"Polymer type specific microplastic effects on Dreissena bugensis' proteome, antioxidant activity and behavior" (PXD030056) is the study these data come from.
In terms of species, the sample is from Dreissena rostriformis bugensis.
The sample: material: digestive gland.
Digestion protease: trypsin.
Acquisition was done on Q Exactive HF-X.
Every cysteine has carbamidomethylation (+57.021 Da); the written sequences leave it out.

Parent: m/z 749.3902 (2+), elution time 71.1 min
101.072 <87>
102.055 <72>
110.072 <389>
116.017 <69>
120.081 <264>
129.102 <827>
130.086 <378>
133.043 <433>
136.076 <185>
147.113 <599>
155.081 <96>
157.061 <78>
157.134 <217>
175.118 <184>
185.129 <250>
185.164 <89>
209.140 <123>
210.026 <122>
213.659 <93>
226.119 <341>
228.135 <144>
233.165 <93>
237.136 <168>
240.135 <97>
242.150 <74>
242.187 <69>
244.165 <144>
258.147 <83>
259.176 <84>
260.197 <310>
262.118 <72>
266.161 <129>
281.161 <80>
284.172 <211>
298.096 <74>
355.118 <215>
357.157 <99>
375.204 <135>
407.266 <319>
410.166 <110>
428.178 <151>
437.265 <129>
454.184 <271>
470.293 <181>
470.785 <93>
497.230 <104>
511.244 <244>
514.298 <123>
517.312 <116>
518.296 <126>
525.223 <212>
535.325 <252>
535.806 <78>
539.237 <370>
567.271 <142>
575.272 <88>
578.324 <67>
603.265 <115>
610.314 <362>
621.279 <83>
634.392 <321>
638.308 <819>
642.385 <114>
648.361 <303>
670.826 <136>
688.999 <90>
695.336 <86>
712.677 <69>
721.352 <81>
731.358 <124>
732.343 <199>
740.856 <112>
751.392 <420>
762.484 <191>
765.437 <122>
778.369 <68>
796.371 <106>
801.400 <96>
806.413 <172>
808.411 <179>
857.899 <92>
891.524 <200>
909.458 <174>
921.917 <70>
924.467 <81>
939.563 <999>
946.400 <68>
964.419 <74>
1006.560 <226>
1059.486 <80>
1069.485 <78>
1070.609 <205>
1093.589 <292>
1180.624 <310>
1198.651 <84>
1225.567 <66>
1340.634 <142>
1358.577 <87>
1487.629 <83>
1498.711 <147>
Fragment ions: 175.118 = y1, 514.298 = y4, 642.385 = y5, 939.563 = y8, 470.293 = y8²⁺, 1070.609 = y9, 535.806 = y9²⁺, 1198.651 = y11, 648.361 = y12²⁺, 428.178 = b5, 410.166 = b5-H2O, 102.055 = Imm-E
Candidate: DSPGAMPSIKPIER (prob. 90%)
Modified residues: none
Formula: C64H108N18O21S
Calculated monoisotopic mass: 1496.7657 Da
Precursor error: +0.1 ppm
Intensity explained: 14%
Bonds covered: 7 of 13
Neutral mass: 1496.766 Da
Order not shown by the fragments: D1-S2, G4-A5, P7-I9, P11-E13
Probable co-eluting peptide: LAGCHVIGTCSSDEKVQFLK (3+), giving 147.113 = y1, 185.129 = b2, 242.150 = b3, 260.197 = y2, 407.266 = y3, 535.325 = y4, 539.237 = b5, 634.392 = y5, 638.308 = b6, 751.392 = b7, 762.484 = y6, 808.411 = b8, 909.458 = b9, 1006.560 = y8, 1093.589 = y9, 1180.624 = y10, 1358.577 = b13, 1487.629 = b14